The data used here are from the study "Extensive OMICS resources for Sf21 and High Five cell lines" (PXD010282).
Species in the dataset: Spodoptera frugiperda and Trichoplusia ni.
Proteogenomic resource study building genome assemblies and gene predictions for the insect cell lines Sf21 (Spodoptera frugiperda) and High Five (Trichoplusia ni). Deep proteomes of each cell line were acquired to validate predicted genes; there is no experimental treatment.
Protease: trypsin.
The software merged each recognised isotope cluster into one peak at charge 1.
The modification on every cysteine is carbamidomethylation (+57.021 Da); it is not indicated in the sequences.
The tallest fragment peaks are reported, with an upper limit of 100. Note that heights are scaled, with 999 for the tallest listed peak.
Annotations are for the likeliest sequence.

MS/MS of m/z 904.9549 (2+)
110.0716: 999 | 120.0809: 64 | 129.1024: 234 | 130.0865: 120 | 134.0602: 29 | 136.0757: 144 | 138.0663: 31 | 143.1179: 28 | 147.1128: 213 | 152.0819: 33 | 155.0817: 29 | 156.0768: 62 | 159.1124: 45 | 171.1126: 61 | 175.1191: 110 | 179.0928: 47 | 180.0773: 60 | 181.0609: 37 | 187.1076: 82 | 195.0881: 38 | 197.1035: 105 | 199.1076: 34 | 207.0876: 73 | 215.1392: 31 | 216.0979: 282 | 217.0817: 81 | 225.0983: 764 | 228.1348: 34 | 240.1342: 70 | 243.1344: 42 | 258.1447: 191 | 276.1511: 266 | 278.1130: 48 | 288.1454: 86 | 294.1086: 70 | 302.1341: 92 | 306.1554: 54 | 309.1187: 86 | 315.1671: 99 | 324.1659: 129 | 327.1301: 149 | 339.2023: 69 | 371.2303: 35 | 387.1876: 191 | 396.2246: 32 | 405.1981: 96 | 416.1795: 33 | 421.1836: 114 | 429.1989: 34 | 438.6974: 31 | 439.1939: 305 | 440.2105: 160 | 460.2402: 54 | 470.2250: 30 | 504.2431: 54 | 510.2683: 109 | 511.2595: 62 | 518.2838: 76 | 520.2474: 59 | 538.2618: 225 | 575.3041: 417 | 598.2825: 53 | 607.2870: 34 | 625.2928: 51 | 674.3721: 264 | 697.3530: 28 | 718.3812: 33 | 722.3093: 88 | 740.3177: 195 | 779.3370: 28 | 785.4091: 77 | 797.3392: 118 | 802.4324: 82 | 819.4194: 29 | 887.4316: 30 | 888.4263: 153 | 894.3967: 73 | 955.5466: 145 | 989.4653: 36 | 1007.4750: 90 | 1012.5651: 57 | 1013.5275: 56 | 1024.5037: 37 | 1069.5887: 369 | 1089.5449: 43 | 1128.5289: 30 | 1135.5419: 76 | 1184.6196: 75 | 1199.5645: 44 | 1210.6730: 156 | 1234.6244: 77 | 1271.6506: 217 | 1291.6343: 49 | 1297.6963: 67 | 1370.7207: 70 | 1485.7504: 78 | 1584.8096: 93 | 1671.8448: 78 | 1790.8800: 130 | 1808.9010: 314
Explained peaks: {"y1 +K": 147.1128, "y2 +E": 276.1511, "y3 +E": 405.1981, "y4 +L": 518.2838, "y5 +G": 575.3041, "y6 +V": 674.3721, "y7 +Q": 802.4324, "y9 +PL": 1012.5651, "y10 +G": 1069.5887, "y11 +N(deam)": 1184.6196, "y12 +S": 1271.6506, "y13 +V": 1370.7207, "y14 +D": 1485.7504, "y15 +V": 1584.8096, "y16 +S": 1671.8448, "b2 +HS": 225.0983, "b3 +V": 324.1659, "b4 +D": 439.1939, "b5 +V": 538.2618, "b6 +S": 625.2928, "b7 +N(deam)": 740.3177, "b8 +G": 797.3392, "b9 +P": 894.3967, "b10 +L": 1007.4750, "b10^2": 504.2431, "b11 +Q": 1135.5419, "b13 +VG": 1291.6343, "y1-18": 129.1024, "y1-17": 130.0865, "y2-18": 258.1447, "y3-18": 387.1876, "y7-17": 785.4091, "b2-18": 207.0876, "b3-18": 306.1554, "b4-18": 421.1836, "b5-18": 520.2474, "b6-18": 607.2870, "b7-18": 722.3093, "b8-18": 779.3370, "b9-18^2": 438.6974, "b10-18": 989.4653, "a2": 197.1035, "a5": 510.2683, "precursor": 1808.9010, "GL-28 internal": 143.1179, "GP internal": 155.0817, "SV-28 internal": 159.1124, "GL internal": 171.1126, "SV internal": 187.1076, "LE-28 internal": 215.1392, "QV internal": 228.1348, "LE internal": 243.1344, "SVD internal": 302.1341, "PLQ internal": 339.2023, "GPLQ internal": 396.2246, "GLEE internal": 429.1989, "imm(H)": 110.0716}
Top hit: HSVDVSN(deam)GPLQVGLEEK
How sure: very strong, 99%
Mods: deamidation on N7 | Theoretical neutral mass: 1807.8952 Da | Precursor error: +0.0 ppm | Explained intensity: 72% | Residues whose order the peaks leave open: none